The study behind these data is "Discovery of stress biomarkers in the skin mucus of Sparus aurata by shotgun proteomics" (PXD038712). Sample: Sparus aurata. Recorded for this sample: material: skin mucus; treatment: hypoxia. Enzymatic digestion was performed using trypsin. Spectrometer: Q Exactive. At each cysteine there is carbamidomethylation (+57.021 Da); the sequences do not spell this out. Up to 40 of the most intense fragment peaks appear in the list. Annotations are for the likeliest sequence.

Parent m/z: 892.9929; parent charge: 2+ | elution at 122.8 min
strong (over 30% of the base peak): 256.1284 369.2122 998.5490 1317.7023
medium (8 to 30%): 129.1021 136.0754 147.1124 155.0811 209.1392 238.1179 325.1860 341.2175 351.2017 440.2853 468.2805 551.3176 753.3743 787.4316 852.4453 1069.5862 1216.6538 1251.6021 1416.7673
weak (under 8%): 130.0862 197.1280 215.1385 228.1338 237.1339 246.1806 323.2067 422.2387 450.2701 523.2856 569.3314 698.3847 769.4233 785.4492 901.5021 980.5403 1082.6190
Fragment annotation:
| m/z | ion |
|---|---|
| 147.1124 | y1 +K |
| 246.1806 | y2 +V |
| 901.5021 | y8 |
| 998.5490 | y9 +P |
| 1069.5862 | y10 +A |
| 1216.6538 | y11 +F |
| 1317.7023 | y12 +T |
| 1416.7673 | y13 +V |
| 155.0811 | b2 +PG |
| 256.1284 | b3 +T |
| 369.2122 | b4 +L |
| 468.2805 | b5 +V |
| 569.3314 | b6 +T |
| 787.4316 | b8 +FA |
| 129.1021 | y1-18 |
| 130.0862 | y1-17 |
| 980.5403 | y9-18 |
| 238.1179 | b3-18 |
| 351.2017 | b4-18 |
| 450.2701 | b5-18 |
| 551.3176 | b6-18 |
| 698.3847 | b7-18 |
| 769.4233 | b8-18 |
| 228.1338 | a3 |
| 341.2175 | a4 |
| 440.2853 | a5 |
| 197.1280 | int. TL-18 |
| 215.1385 | int. TL |
| 325.1860 | int. PNL |
| 422.2387 | int. PPNL |
| 523.2856 | int. PPNLT |
Suggested sequence: PGTLVTFAPPNLTTEVK (prob. 0.99)
Formula: C82H133N19O25
Theoretical neutral mass: 1783.9720 Da
Error: -0.4 ppm
Bond coverage: 10 of 16
Protein's organism: Sparus aurata
Measured neutral mass: 1783.971 Da
Order not fixed by the main ion series: P1-G2, P10-E15